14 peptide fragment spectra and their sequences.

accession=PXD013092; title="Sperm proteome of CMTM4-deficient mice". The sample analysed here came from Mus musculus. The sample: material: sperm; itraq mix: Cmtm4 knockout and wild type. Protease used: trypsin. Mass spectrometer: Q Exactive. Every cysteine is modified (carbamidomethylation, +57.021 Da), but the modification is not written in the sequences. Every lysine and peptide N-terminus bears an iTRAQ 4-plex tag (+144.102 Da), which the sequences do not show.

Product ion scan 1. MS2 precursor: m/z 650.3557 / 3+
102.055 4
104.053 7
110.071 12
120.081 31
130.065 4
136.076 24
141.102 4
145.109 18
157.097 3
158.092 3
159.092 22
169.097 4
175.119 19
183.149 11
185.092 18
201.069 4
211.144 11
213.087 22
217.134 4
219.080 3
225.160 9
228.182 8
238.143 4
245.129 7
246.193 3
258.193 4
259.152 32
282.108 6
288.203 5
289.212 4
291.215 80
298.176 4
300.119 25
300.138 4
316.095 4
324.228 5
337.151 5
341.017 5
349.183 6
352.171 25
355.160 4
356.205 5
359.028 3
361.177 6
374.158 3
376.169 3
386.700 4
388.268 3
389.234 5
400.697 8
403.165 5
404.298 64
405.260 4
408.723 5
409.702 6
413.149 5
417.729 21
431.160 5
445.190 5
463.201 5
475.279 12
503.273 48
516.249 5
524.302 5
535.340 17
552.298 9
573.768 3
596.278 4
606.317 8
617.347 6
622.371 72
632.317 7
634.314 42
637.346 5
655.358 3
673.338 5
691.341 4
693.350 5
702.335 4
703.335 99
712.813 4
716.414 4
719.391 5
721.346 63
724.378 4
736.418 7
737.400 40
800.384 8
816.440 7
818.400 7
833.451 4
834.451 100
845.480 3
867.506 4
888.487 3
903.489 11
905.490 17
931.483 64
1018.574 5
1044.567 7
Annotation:
y1+: 291.215
y2+: 404.298
y3+: 535.340
y4+: 622.371
y5+: 737.400
y6+: 834.451
y6++: 417.729
y7+: 905.490
y8+: 1018.574
b1+: 259.152
b2+: 356.205
b3+: 503.273
b4+: 634.314
b5+: 721.346
b6+: 818.400
b7+: 931.483
b8+: 1044.567
y5-H2O+: 719.391
y6-H2O+: 816.440
y6-H2O++: 408.723
b5-H2O+: 703.335
b6-H2O+: 800.384
a3+: 475.279
a4+: 606.317
a5+: 693.350
a7+: 903.489
AP-CO internal: 141.102
SP-CO internal: 157.097
AP internal: 169.097
PL-CO internal: 183.149
SP internal: 185.092
MS-H2O internal: 201.069
PL internal: 211.144
PD internal: 213.087
PF-CO internal: 217.134
MS internal: 219.080
PF internal: 245.129
PDS-H2O internal: 282.108
SPL internal: 298.176
PDS internal: 300.119
PLL internal: 324.228
PFM internal: 376.169
PDSM internal: 431.160
PFMS internal: 463.201
PFMSPL internal: 673.338
M immonium: 104.053
F immonium: 120.081
cleaved tag: 145.109
Top candidate: NPFMSPLLAPDSMLK
ID confidence: very high
Theoretical neutral mass: 1948.0406 Da
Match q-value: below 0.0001
Observed mass: 1948.045 Da

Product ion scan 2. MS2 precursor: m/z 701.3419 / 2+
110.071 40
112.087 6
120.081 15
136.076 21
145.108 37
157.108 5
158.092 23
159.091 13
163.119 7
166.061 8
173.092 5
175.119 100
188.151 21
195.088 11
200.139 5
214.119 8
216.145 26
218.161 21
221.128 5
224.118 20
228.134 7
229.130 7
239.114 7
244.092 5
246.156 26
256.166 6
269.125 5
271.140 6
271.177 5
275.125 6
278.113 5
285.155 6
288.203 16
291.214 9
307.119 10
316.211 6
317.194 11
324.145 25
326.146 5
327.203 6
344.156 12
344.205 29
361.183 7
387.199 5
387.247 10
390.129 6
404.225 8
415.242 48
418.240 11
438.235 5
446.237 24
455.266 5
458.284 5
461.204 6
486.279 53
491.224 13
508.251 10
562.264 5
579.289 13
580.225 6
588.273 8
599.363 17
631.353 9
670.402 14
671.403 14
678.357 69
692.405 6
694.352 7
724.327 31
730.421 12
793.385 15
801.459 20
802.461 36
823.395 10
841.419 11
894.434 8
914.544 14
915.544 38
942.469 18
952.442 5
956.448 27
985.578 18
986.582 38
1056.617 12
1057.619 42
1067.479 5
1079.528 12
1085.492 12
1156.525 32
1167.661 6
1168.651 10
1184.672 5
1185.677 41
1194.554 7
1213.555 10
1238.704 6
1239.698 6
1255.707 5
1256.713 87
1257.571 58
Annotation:
y1+: 175.119
y3+: 361.183
y4+: 508.251
y5+: 579.289
y6+: 678.357
y7+: 793.385
y8+: 956.448
y9+: 1085.492
y10+: 1156.525
b1+: 246.156
b2+: 317.194
b3+: 446.237
b5+: 724.327
b6+: 823.395
b7+: 894.434
y1-H2O+: 157.108
y1-NH3+: 158.092
y3-NH3+: 344.156
y4-NH3+: 491.224
y5-NH3+: 562.264
y9-H2O+: 1067.479
a1+: 218.161
a3+: 418.240
R-NH3 immonium: 112.087
F immonium: 120.081
Y immonium: 136.076
cleaved tag: 145.108
Top candidate: TAEYDVAFGER
ID confidence: very high
Theoretical neutral mass: 1400.6694 Da
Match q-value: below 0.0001
Observed mass: 1400.669 Da

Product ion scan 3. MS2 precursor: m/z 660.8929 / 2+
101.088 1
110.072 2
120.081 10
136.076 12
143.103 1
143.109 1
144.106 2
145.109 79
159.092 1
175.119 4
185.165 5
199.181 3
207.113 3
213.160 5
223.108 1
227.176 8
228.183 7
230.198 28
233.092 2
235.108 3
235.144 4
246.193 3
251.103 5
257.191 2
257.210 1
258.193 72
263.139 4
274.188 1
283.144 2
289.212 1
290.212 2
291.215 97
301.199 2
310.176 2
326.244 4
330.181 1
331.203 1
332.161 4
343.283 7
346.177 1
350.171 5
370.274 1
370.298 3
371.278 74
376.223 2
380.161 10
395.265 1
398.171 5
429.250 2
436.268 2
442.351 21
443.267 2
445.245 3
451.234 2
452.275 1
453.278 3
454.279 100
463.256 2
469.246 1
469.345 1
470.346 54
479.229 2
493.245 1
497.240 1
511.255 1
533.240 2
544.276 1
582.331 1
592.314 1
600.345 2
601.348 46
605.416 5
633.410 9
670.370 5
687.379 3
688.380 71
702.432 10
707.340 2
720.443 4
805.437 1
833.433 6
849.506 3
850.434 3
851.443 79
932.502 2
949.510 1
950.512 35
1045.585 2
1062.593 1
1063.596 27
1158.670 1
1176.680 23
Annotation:
y1+: 291.215
y2+: 454.279
y3+: 601.348
y4+: 688.380
y5+: 851.443
y6+: 950.512
y7+: 1063.596
b1+: 258.193
b2+: 371.278
b3+: 470.346
b4+: 633.410
b5+: 720.443
y1-NH3+: 274.188
y2-H2O+: 436.268
y4-H2O+: 670.370
y5-H2O+: 833.433
y6-H2O+: 932.502
y7-H2O+: 1045.585
b5-H2O+: 702.432
b6-H2O+: 849.506
a1+: 230.198
a2+: 343.283
a3+: 442.351
a4+: 605.416
LV-CO internal: 185.165
SF-CO internal: 207.113
LV internal: 213.160
YS-CO internal: 223.108
YS-H2O internal: 233.092
SF internal: 235.108
VY-CO internal: 235.144
YS internal: 251.103
VY internal: 263.139
VYS-H2O internal: 332.161
VYS internal: 350.171
LVY internal: 376.223
YSF-H2O internal: 380.161
YSF internal: 398.171
LVYS internal: 463.256
VYSF internal: 497.240
F immonium: 120.081
Y immonium: 136.076
cleaved tag: 145.109
Top candidate: LLVYSFYK
ID confidence: very high
Theoretical neutral mass: 1319.7733 Da
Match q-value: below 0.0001
Observed mass: 1319.771 Da

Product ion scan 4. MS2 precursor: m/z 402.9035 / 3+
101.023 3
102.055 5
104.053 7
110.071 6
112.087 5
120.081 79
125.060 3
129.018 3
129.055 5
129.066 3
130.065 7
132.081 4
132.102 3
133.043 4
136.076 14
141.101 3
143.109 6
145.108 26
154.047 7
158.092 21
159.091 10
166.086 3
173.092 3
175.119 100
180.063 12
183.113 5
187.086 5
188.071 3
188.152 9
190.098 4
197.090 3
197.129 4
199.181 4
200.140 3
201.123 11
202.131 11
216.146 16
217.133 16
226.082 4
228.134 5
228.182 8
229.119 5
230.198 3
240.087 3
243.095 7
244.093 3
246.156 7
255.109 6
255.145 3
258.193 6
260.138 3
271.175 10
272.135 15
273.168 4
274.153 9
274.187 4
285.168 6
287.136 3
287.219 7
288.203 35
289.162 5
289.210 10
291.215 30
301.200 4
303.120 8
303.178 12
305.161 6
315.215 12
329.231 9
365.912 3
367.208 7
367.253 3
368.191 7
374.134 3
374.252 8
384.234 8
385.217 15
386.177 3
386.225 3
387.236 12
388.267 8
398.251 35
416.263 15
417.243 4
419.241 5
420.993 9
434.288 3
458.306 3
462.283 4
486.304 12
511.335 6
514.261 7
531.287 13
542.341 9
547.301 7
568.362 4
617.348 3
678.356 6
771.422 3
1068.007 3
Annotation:
y1+: 175.119
y2+: 288.203
y3+: 417.243
y4+: 531.287
y5+: 678.356
b1+: 216.146
b2+: 329.231
b3+: 416.263
y1-NH3+: 158.092
y2-NH3+: 271.175
y4-NH3+: 514.261
b3-H2O+: 398.251
b4-H2O+: 511.335
a1+: 188.152
a3+: 388.267
LS-H2O internal: 183.113
LS internal: 201.123
NE-H2O internal: 226.082
NE internal: 244.093
E immonium: 102.055
R-NH3 immonium: 112.087
F immonium: 120.081
cleaved tag: 145.108
Top candidate: ALSIFNELR
ID confidence: very high
Theoretical neutral mass: 1205.6890 Da
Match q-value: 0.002
Observed mass: 1205.689 Da

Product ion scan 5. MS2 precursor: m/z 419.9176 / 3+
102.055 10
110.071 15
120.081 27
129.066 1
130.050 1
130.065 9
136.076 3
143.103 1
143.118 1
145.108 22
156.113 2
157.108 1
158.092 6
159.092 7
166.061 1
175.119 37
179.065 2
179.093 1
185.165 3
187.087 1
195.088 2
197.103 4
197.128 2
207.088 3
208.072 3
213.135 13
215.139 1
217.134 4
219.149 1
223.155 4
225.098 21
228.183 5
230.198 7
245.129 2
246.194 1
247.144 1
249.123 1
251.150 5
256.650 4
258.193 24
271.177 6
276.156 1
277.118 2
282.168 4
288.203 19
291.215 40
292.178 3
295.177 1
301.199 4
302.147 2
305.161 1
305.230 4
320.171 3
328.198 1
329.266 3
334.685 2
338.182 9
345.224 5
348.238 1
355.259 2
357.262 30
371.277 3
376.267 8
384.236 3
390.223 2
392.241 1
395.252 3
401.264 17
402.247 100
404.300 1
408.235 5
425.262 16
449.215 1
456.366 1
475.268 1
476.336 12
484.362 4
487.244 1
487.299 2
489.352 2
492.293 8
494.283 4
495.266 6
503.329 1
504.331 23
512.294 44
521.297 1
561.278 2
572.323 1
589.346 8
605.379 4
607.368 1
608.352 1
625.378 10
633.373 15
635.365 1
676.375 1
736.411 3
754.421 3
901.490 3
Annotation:
y1+: 175.119
y2+: 288.203
y3+: 425.262
y3++: 213.135
y4+: 512.294
y4++: 256.650
y5+: 625.378
y6+: 754.421
y7+: 901.490
b1+: 258.193
b2+: 357.262
b3+: 504.331
b4+: 633.373
y1-H2O+: 157.108
y1-NH3+: 158.092
y2-NH3+: 271.177
y3-NH3+: 408.235
y4-H2O+: 494.283
y4-NH3+: 495.266
y5-H2O+: 607.368
y5-NH3+: 608.352
y6-H2O+: 736.411
a1+: 230.198
a2+: 329.266
a3+: 476.336
a4+: 605.379
SH-CO internal: 197.103
SH-H2O internal: 207.088
VF-CO internal: 219.149
HL-CO internal: 223.155
SH internal: 225.098
VF internal: 247.144
FE-CO internal: 249.123
HL internal: 251.150
FE internal: 277.118
ISH-H2O internal: 320.171
ISH internal: 338.182
E immonium: 102.055
H immonium: 110.071
F immonium: 120.081
cleaved tag: 145.108
Top candidate: LVFEISHLR
ID confidence: very high
Theoretical neutral mass: 1256.7363 Da
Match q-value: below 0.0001
Observed mass: 1256.731 Da

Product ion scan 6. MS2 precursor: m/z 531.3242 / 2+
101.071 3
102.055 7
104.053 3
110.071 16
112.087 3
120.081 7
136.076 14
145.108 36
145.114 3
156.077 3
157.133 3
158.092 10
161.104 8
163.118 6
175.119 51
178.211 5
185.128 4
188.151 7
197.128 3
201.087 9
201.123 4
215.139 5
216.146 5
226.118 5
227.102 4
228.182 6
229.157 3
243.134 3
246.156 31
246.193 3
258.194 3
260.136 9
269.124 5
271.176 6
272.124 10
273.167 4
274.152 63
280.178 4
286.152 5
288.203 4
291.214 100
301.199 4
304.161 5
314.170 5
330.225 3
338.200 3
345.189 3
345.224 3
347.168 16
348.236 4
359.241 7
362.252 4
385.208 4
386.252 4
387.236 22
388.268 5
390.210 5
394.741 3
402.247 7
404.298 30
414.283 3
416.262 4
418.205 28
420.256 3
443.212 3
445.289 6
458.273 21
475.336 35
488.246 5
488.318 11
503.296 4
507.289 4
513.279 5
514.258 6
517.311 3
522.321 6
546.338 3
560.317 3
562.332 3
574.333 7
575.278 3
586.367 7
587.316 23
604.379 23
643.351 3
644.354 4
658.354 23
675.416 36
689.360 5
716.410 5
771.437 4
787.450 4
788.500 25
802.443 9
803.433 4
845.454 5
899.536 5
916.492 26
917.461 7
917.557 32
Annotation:
y1+: 291.214
y2+: 404.298
y3+: 475.336
y4+: 604.379
y5+: 675.416
y6+: 788.500
b1+: 274.152
b2+: 387.236
b3+: 458.273
b4+: 587.316
b5+: 658.354
b6+: 771.437
y4-H2O+: 586.367
a1+: 246.156
a2+: 359.241
precursor-H2O++: 522.321
IA-CO internal: 157.133
IA internal: 185.128
AE internal: 201.087
AEA internal: 272.124
IAE internal: 314.170
IAEA internal: 385.208
E immonium: 102.055
cleaved tag: 145.108
Top candidate: EIAEAIK
ID confidence: very high
Theoretical neutral mass: 1060.6372 Da
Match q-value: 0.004
Observed mass: 1060.634 Da

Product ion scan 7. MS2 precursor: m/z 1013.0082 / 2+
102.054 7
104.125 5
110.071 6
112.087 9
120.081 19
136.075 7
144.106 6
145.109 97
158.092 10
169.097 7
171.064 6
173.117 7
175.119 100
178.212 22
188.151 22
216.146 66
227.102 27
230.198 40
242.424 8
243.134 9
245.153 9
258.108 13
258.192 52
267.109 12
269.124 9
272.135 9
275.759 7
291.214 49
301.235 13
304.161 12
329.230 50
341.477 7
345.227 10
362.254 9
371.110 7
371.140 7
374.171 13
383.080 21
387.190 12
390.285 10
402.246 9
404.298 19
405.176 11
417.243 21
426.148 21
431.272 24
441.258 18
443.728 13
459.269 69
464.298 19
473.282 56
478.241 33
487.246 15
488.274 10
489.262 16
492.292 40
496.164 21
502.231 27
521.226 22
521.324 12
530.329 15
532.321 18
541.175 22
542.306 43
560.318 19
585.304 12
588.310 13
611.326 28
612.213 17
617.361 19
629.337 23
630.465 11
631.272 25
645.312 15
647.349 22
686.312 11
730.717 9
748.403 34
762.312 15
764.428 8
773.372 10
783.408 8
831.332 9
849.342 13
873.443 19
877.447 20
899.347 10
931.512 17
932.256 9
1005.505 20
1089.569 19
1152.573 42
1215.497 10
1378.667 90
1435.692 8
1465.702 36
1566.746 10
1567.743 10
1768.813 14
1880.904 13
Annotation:
y1+: 175.119
y2+: 304.161
y3+: 417.243
y4+: 530.329
y5+: 617.361
y6+: 748.403
y7+: 877.447
y8+: 1005.505
y9+: 1152.573
y11+: 1378.667
y12+: 1465.702
y13+: 1566.746
b1+: 258.192
b2+: 345.227
b3+: 459.269
b4+: 560.318
b5+: 647.349
b7+: 873.443
y1-NH3+: 158.092
b3-H2O+: 441.258
b4-H2O+: 542.306
b5-H2O+: 629.337
a1+: 230.198
a3+: 431.272
a4+: 532.321
PEF internal: 374.171
EFQ internal: 405.176
PEFQ internal: 502.231
PEFQE internal: 631.272
PEFQEM internal: 762.312
E immonium: 102.054
R-NH3 immonium: 112.087
F immonium: 120.081
cleaved tag: 145.109
y13+ iso1: 1567.743
Top candidate: LSNTSPEFQEMSLLER
ID confidence: very high
Theoretical neutral mass: 2024.0006 Da
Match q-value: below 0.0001
Observed mass: 2024.002 Da

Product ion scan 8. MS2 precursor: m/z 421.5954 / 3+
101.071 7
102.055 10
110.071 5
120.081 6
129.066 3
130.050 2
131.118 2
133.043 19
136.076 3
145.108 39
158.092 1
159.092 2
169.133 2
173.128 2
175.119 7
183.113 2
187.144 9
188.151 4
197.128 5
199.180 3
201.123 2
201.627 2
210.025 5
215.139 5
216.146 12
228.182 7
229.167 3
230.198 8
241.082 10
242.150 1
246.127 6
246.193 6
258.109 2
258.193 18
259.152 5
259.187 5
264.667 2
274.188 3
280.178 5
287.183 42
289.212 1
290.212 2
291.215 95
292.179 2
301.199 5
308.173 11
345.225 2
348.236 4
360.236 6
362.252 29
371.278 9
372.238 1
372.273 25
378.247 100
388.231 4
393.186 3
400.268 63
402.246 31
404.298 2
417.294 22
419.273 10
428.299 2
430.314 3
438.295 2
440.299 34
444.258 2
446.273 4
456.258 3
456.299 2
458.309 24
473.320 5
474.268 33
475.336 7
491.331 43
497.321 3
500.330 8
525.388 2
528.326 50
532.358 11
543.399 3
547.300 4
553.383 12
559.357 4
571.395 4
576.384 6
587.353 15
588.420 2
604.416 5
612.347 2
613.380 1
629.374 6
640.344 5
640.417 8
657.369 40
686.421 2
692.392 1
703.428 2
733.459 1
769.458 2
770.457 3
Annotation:
y1+: 291.215
y2+: 419.273
y3+: 532.358
y4+: 692.392
b1+: 258.193
b2+: 371.278
b3+: 458.309
b4+: 571.395
y1-NH3+: 274.188
y2-NH3+: 402.246
y2-NH3++: 201.627
b3-H2O+: 440.299
b4-H2O+: 553.383
a1+: 230.198
a3+: 430.314
a4+: 543.399
Q immonium: 101.071
C(cam) immonium: 133.043
cleaved tag: 145.108
Top candidate: LLSLCLQK
ID confidence: very high
Theoretical neutral mass: 1261.7672 Da
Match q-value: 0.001
Observed mass: 1261.764 Da

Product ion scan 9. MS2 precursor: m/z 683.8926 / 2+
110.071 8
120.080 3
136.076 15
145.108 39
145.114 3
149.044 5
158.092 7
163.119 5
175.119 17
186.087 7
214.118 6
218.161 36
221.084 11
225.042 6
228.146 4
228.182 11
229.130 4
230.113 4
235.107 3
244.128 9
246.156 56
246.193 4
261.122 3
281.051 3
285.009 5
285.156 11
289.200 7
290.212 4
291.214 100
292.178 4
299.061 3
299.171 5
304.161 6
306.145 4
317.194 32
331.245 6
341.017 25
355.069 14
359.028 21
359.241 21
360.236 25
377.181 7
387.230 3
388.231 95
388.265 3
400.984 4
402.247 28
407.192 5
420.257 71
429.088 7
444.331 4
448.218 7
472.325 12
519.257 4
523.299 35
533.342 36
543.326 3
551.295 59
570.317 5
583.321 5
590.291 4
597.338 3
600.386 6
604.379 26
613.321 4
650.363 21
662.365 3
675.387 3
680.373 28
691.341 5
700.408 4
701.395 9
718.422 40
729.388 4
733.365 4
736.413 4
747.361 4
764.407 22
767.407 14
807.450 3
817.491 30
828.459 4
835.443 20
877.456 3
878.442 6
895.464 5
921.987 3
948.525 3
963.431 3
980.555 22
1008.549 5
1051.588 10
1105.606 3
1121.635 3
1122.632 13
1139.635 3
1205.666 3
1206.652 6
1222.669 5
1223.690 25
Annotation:
y1+: 291.214
y2+: 420.257
y3+: 583.321
y4+: 680.373
y5+: 767.407
y6+: 895.464
y7+: 1008.549
y8+: 1121.635
b1+: 246.156
b2+: 359.241
b3+: 472.325
b4+: 600.386
y2-H2O+: 402.247
y4-H2O+: 662.365
y6-H2O+: 877.456
y6-NH3+: 878.442
a1+: 218.161
a2+: 331.245
a3+: 444.331
precursor-NH3++: 675.387
Y immonium: 136.076
cleaved tag: 145.108
Top candidate: TIIQSPYEK
ID confidence: very high
Theoretical neutral mass: 1365.7748 Da
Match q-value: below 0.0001
Observed mass: 1365.771 Da

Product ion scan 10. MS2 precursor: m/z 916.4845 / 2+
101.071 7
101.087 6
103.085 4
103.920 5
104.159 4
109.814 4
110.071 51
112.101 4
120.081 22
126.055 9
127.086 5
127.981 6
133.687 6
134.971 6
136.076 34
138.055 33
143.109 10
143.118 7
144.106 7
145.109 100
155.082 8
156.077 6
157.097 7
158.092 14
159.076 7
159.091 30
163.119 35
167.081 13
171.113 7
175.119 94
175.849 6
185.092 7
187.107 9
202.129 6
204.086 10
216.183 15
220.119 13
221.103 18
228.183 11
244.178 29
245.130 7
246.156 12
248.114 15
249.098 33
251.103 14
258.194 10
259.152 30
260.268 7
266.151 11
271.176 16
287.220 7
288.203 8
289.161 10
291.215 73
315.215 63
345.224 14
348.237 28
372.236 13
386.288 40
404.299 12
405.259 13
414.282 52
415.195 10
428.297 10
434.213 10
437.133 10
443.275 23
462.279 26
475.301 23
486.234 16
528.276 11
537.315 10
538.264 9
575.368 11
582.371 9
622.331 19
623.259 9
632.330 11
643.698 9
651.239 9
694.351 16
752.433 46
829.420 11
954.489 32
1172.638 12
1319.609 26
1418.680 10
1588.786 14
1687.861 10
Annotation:
y1+: 175.119
y2+: 288.203
y6+: 752.433
y8+: 954.489
y11+: 1319.609
y12+: 1418.680
y14+: 1588.786
b1+: 244.178
b2+: 315.215
b3+: 414.282
y1-NH3+: 158.092
y2-NH3+: 271.176
b5-H2O+: 582.371
a1+: 216.183
a2+: 287.220
a3+: 386.288
Y immonium: 136.076
cleaved tag: 145.109
Top candidate: VAVVSYDSDTSYLIR
ID confidence: very high
Theoretical neutral mass: 1830.9485 Da
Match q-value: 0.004
Observed mass: 1830.954 Da

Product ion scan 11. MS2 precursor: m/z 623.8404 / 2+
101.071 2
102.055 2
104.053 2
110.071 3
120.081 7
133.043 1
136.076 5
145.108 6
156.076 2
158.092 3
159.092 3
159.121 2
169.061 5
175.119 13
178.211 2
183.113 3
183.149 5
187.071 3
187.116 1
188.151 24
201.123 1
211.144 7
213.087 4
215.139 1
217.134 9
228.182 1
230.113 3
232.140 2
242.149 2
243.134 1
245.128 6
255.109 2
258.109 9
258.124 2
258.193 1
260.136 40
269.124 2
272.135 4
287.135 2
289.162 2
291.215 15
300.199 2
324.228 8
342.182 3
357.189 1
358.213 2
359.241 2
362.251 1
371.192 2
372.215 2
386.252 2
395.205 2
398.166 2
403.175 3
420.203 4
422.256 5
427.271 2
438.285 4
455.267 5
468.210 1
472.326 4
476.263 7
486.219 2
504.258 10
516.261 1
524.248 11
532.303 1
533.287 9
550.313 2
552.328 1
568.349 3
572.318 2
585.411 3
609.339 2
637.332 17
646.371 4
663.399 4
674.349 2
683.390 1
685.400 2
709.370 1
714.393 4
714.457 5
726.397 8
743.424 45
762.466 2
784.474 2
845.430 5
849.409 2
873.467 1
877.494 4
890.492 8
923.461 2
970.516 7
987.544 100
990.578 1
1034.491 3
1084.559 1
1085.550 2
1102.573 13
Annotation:
y1+: 175.119
y2+: 289.162
y3+: 420.203
y4+: 533.287
y5+: 646.371
y6+: 743.424
y6++: 372.215
y7+: 890.492
y8+: 987.544
b1+: 260.136
b2+: 357.189
b3+: 504.258
b5+: 714.393
y1-NH3+: 158.092
y2-NH3+: 272.135
y3-NH3+: 403.175
y4-NH3+: 516.261
y6-NH3+: 726.397
y7-NH3+: 873.467
y8-NH3+: 970.516
a1+: 232.140
a3+: 476.263
PL-CO internal: 183.149
PL internal: 211.144
PF-CO internal: 217.134
PF internal: 245.128
PLL internal: 324.228
PFP internal: 342.182
FPL internal: 358.213
PFPL internal: 455.267
PFPLL internal: 568.349
M immonium: 104.053
F immonium: 120.081
cleaved tag: 145.108
Top candidate: DPFPLLMNR
ID confidence: very high
Theoretical neutral mass: 1245.6662 Da
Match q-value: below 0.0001
Observed mass: 1245.666 Da

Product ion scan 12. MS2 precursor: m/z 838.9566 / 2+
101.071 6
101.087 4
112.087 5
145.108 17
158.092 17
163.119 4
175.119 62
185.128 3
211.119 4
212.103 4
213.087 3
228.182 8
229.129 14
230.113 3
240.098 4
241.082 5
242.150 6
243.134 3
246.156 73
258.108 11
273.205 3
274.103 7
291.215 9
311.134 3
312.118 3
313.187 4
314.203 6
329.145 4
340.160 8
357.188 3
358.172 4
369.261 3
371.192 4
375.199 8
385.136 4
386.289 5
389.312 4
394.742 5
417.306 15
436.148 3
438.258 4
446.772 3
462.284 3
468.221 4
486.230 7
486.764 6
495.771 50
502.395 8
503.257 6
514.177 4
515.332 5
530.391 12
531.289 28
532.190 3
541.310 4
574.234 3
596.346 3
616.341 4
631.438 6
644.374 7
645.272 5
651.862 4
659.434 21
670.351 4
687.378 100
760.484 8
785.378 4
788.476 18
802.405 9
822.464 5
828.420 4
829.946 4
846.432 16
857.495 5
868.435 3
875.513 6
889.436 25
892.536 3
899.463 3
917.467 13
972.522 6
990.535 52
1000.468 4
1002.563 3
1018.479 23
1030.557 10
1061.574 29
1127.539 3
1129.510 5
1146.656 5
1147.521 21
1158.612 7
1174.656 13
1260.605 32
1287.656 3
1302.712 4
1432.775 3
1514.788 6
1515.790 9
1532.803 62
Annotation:
y1+: 175.119
y2+: 246.156
y3+: 375.199
y4+: 503.257
y5+: 616.341
y6+: 687.378
y7+: 802.405
y8+: 889.436
y9+: 1018.479
y10+: 1147.521
y11+: 1260.605
b1+: 417.306
b2+: 530.391
b3+: 659.434
b4+: 788.476
b5+: 875.513
b6+: 990.535
b6++: 495.771
b7+: 1061.574
b7++: 531.289
b8+: 1174.656
b9+: 1302.712
b9++: 651.862
y1-NH3+: 158.092
y2-NH3+: 229.129
y3-H2O+: 357.188
y3-NH3+: 358.172
y4-NH3+: 486.230
y6-NH3+: 670.351
y7-NH3+: 785.378
y9-H2O+: 1000.468
y10-H2O+: 1129.510
b5-H2O+: 857.495
b6-H2O+: 972.522
b6-H2O++: 486.764
a1+: 389.312
a2+: 502.395
a3+: 631.438
a4+: 760.484
a8+: 1146.656
precursor-H2O++: 829.946
AL internal: 185.128
QE-CO internal: 230.113
QE-H2O internal: 240.098
LQ internal: 242.150
LE internal: 243.134
QE internal: 258.108
SDA internal: 274.103
QEA-H2O internal: 311.134
ALQ internal: 313.187
QEA internal: 329.145
LQE internal: 371.192
Q immonium: 101.071
R-NH3 immonium: 112.087
cleaved tag: 145.108
Top candidate: KLEESDALQEAR
ID confidence: very high
Theoretical neutral mass: 1675.8984 Da
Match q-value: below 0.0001
Observed mass: 1675.899 Da

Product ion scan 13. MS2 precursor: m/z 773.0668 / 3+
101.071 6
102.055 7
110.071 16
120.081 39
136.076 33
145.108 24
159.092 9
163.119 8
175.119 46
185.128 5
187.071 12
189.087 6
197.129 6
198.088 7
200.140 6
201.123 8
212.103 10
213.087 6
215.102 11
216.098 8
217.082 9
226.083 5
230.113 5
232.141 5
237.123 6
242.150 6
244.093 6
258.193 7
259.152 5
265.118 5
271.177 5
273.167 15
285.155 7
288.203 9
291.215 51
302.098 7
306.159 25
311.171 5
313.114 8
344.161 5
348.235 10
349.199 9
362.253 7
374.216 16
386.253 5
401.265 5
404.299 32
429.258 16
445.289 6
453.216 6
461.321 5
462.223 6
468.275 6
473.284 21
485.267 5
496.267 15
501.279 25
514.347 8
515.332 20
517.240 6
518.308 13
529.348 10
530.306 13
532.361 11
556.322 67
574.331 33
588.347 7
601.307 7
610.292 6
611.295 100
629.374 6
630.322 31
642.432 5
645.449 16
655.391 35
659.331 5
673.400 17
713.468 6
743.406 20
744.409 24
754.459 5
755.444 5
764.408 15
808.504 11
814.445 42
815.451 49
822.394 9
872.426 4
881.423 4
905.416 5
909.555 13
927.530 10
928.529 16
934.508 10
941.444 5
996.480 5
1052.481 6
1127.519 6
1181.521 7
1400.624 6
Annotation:
y1+: 291.215
y2+: 404.299
y3+: 532.361
y4+: 645.449
y5+: 808.504
y6+: 909.555
b2+: 349.199
b3+: 496.267
b4+: 611.295
b6+: 822.394
b8+: 1052.481
b9+: 1181.521
y3-H2O+: 514.347
y3-NH3+: 515.332
a3+: 468.275
Q immonium: 101.071
E immonium: 102.055
F immonium: 120.081
Y immonium: 136.076
cleaved tag: 145.108
Top candidate: GFFDPNTEENLTYLQLK
ID confidence: very high
Theoretical neutral mass: 2316.1881 Da
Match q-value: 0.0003
Observed mass: 2316.179 Da

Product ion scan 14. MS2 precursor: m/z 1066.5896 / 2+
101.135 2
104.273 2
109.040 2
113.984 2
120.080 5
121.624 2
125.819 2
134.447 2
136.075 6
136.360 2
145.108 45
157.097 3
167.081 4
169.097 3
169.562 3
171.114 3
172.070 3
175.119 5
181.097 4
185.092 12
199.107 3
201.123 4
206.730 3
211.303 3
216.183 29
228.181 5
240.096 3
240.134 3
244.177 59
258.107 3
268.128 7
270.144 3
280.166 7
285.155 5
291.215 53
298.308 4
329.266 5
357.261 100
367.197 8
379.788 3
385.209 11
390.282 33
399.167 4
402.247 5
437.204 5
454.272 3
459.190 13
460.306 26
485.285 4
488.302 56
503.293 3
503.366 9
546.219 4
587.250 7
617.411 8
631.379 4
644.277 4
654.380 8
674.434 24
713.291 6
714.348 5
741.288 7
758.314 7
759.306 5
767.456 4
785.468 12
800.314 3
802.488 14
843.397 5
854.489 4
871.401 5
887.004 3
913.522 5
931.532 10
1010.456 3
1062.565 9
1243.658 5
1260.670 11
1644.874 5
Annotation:
y1+: 291.215
y2+: 390.282
y3+: 503.366
y4+: 617.411
y5+: 674.434
y6+: 802.488
y7+: 931.532
y8+: 1062.565
y10+: 1260.670
y14+: 1644.874
b1+: 244.177
b2+: 357.261
b3+: 488.302
b6+: 785.468
y7-H2O+: 913.522
b5-H2O+: 654.380
b6-H2O+: 767.456
b7-H2O+: 854.489
a1+: 216.183
a2+: 329.266
a3+: 460.306
PS-CO internal: 157.097
PS-H2O internal: 167.081
PT-CO internal: 171.114
GN internal: 172.070
PT-H2O internal: 181.097
PS internal: 185.092
PT internal: 199.107
SL internal: 201.123
EQ-H2O internal: 240.096
EQ internal: 258.107
GNI internal: 285.155
PSLS internal: 385.209
PTME internal: 459.190
PTMEQ internal: 587.250
cleaved tag: 145.108
Top candidate: VLMPSLSPTMEQGNIVK
ID confidence: very high
Theoretical neutral mass: 2131.1625 Da
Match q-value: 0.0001
Observed mass: 2131.165 Da